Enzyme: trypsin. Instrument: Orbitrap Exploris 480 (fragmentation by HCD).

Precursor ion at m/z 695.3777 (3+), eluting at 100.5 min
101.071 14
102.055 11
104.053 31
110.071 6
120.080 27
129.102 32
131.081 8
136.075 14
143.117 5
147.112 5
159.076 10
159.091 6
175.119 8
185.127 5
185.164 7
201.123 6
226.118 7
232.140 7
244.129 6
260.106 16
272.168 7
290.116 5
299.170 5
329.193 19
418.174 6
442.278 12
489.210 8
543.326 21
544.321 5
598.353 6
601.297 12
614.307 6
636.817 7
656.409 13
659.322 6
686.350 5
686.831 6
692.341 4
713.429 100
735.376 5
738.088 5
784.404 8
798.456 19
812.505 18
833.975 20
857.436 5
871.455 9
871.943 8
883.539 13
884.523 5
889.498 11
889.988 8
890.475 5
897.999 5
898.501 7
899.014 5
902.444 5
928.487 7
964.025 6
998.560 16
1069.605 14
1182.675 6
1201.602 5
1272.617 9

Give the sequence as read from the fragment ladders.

Since the precursor at m/z 695.3777 has charge 3+, its neutral mass is 2083.111 Da.

Beginning at water plus a proton (19.018), read the y ions from the C-terminus:
y1 175.119: +156.101 = R
y2 272.168: +97.049 = P
y3 329.193: +57.025 = G
y4 442.278: +113.085 = L/I
y5 543.326: +101.048 = T
y6 656.409: +113.083 = L/I
y7 713.429: +57.020 = G
y8 812.505: +99.076 = V
y9 883.539: +71.034 = A
y10 998.560: +115.021 = D
y11 1069.605: +71.045 = A
y12 1182.675: +113.070 = L/I
Difference between MH+ and the last y ion: 901.44 = an unresolved gap

b-ion ladder, read starting at the N-terminus, from a single proton (1.007):
b2 159.076: +158.069 = maybe A + S, or G + T; order not shown
b3 290.116: +131.040 = M
b4 418.174: +128.058 = Q
b5 489.210: +71.036 = A
b7 659.322: +170.112 = maybe A + V, or G + L/I; order not shown
b9 902.444: +243.122 = maybe D + K, or R + S; order not shown
b ion 1201.602: +299.158 = maybe L/I + W; order not shown

Result: <158.069>MQA<170.112><243.122>LADAVGLTLGPR, incomplete where a mass is shown. L is written for L/I.

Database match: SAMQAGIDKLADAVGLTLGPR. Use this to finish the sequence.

- SA: calculated 158.069, observed 158.069
- GI: calculated 170.106, observed 170.112
- DK: calculated 243.122, observed 243.122
Whole peptide: calculated 2083.110 Da, measured 2083.111.

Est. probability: 99%
Peak labels: {"Imm-Q": 101.071, "Imm-M": 104.053, "a2": 131.081, "b2": 159.076, "y1": 175.119, "LA internal": 185.127, "DK internal": 244.129, "MQ internal": 260.106, "y2": 272.168, "b3": 290.116, "y3": 329.193, "b4": 418.174, "y4": 442.278, "b5": 489.210, "y5": 543.326, "b12²⁺": 601.297, "b13²⁺": 636.817, "y6": 656.409, "b7": 659.322, "b14²⁺": 686.350, "y7": 713.429, "y16²⁺": 798.456, "y8": 812.505, "y17²⁺": 833.975, "y9": 883.539, "y18-NH3²⁺": 889.498, "y18²⁺": 897.999, "y18²⁺ 13C": 898.501, "b9": 902.444, "y10": 998.560, "y11": 1069.605, "y12": 1182.675, "b12": 1201.602, "b13": 1272.617}